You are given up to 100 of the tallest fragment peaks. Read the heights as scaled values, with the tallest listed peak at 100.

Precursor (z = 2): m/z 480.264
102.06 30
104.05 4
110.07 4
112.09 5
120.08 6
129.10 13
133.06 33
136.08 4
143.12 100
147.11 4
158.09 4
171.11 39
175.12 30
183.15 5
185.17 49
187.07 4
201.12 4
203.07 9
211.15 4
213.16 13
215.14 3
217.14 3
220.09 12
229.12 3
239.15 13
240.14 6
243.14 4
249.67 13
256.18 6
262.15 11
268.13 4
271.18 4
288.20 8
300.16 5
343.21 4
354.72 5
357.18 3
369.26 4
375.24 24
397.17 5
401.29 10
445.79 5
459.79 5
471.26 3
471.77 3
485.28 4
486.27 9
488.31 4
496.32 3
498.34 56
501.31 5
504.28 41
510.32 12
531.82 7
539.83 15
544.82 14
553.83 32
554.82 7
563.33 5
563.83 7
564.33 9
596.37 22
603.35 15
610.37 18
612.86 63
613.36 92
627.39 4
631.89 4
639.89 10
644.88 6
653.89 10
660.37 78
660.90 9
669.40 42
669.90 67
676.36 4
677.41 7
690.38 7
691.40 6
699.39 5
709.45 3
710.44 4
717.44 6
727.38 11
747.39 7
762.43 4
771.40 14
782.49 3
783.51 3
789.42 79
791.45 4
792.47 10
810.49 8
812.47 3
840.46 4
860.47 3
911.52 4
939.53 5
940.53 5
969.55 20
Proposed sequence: GLEGVELSR
Match confidence: very strong, 99%
PTMs: none | Chemical formula: C40H70N12O15 | Monoisotopic mass: 958.5084 Da | Explained intensity: 34% | Cleavages seen: 7 of 8 | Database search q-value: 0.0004 | Source protein: UDP-N-acetylmuramoyl-tripeptide--D-alanyl-D-alanine ligase (murF, A0A8S0WHS8) | Protein's organism: Acididesulfobacillus acetoxydans
Labelled peaks:
102.06: immonium E
112.09: immonium R-NH3
143.12: a2
158.09: y1-NH3
171.11: b2
175.12: y1
262.15: y2
300.16: b3
357.18: b4
375.24: y3
471.26: precursor-H2O++
486.27: y4-H2O
504.28: y4
603.35: y5
660.37: y6
771.40: y7-H2O
789.42: y7
Probable co-eluting peptide: VLVRPSGTEPLIR, charge 3, m/z 479.63; its peaks: b2 213.16, y2 288.20, y3 401.29, y4 498.34, y5 627.39, b8 810.49, b9 939.53, y9 969.55

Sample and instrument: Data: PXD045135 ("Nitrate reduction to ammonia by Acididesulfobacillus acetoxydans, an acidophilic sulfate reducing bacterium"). organism=Acididesulfobacillus acetoxydans. Conditions of this sample: strain: DSM 29876; material: cells; medium: anoxic basal medium with glycerol and yeast extract; time: mid-exponential phase; treatment: sulfate as electron acceptor (20 mM sulfate). Cleaved with trypsin. Note that the data were acquired on Orbitrap Exploris 480 with HCD fragmentation.